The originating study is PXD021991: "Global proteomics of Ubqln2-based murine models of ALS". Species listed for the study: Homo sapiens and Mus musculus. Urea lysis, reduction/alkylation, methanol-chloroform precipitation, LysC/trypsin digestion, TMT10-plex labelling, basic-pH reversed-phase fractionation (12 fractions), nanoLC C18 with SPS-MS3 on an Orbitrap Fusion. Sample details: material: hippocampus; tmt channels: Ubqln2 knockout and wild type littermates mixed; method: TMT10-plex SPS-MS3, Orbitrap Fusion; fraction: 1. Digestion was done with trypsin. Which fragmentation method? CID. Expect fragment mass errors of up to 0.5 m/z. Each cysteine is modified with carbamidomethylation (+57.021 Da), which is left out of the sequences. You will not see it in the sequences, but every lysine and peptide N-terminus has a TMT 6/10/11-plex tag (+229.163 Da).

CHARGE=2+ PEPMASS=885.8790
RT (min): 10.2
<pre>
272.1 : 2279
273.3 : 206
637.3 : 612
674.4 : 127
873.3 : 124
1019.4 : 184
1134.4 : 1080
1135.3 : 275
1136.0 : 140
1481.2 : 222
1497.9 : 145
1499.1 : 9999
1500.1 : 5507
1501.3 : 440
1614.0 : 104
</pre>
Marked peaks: 272.1 is y2, 637.3 is y5, 674.4 is b4, 1019.4 is b7, 1134.4 is b8, 1135.3 is b8 isotope
Putative IDs:
1. GEEESEEDSYDPR	90%
Molecular formula: C69[13C]4H108N17[15N]O33; Precursor mass error: +0.2 ppm; Share of listed intensity explained: 21%; Bonds covered: 4 of 12; Measured neutral mass: 1769.743 Da; Order not shown by the fragments: G1-E4, S5-E7, S9-D11, P12-R13